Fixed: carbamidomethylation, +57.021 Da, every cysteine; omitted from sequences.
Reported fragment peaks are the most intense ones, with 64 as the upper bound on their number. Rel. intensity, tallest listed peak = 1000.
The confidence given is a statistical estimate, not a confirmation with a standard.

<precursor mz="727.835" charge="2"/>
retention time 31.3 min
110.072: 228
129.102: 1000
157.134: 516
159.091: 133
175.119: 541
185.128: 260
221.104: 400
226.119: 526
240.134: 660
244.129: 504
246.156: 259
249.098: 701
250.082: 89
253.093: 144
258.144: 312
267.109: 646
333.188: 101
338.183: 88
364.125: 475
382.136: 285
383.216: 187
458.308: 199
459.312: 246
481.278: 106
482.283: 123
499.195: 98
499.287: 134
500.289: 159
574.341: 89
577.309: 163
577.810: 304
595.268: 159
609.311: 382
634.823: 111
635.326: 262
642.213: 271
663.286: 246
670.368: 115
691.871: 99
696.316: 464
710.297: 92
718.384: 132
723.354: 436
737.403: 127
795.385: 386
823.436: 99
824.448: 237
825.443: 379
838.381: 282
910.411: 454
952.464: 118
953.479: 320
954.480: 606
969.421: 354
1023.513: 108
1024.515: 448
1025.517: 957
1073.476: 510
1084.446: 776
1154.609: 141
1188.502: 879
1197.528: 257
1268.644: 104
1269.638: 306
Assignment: GSIIDMDNPEHAR
Certainty: fairly high, 90%
Could also be: n/a
Modifications: none
Share of listed intensity explained: 23%
Protein: Cytochrome P450 (FRAAL5275, Q0RF43)
Order not fixed by the main ion series: G1-I3, P9-E10
Peak identities: y9 at 1084.446, b3-H2O at 240.134, y1 at 175.119, y6 at 723.354, y5 at 609.311, y8 at 969.421, b3 at 258.144, y7 at 838.381, y2 at 246.156, y10 at 1197.528, imm(H) at 110.072, y3 at 383.216
Looks chimeric with: EHDYDVTMMSAR [z=2] - b2 at 267.109, y3 at 333.188, b3 at 382.136, y5 at 595.268, y6 at 696.316, y7 at 795.385, y8 at 910.411, y9 at 1073.476, y10 at 1188.502

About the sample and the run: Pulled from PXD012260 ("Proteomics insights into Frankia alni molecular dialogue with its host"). The sample material stems from Frankia alni ACN14a. The protein sample was treated with trypsin for digestion. The experiment used Q Exactive as its mass spectrometer.